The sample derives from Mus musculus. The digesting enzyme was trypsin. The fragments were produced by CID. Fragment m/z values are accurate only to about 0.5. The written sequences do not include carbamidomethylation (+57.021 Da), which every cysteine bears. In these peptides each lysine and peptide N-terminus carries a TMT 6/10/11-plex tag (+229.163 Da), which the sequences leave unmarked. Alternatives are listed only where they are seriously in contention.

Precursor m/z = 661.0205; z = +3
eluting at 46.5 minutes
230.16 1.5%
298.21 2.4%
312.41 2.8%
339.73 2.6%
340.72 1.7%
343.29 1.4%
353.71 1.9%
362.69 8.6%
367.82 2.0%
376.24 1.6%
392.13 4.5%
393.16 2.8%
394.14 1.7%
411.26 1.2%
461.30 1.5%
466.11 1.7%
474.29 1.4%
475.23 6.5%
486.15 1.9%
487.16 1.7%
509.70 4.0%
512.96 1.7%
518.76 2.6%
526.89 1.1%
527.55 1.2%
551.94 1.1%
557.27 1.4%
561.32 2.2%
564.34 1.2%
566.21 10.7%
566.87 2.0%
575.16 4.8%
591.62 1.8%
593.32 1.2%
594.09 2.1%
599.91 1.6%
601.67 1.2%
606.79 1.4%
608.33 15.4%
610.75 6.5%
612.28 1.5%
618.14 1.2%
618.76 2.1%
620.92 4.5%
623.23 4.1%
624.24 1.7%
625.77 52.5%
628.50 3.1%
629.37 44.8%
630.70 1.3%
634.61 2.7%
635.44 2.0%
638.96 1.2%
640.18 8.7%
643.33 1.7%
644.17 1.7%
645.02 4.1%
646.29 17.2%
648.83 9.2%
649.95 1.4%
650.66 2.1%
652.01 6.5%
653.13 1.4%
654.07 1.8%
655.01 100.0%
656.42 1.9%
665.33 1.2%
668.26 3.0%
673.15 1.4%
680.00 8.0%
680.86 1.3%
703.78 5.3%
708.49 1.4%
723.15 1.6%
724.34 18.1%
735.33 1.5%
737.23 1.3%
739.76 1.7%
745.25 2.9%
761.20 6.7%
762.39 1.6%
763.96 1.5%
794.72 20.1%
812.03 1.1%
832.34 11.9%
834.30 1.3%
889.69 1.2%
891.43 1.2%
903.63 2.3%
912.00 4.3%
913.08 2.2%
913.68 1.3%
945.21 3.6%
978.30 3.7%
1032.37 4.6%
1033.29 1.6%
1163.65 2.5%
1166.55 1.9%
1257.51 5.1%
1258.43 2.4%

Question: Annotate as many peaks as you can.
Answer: b4(2+) at 362.69, b6(2+) at 475.23, b7-H2O(2+) at 509.70, b7(2+) at 518.76, b8-H2O(2+) at 566.21, b9(2+) at 610.75, b3 at 623.23, b3 isotope at 624.24, y11(2+) at 629.37, y5 at 646.29, p-H2O(3+) at 655.01, b10(2+) at 668.26, b11(2+) at 703.78, b4 at 724.34, b12-H2O(2+) at 745.25, y6 at 761.20, y6 isotope at 762.39, y7 at 832.34, y9 at 1032.37, y9 isotope at 1033.29, y11 at 1257.51, y11 isotope at 1258.43

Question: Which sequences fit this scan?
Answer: QQHTPQSLADATWIR
Conf.: 0.99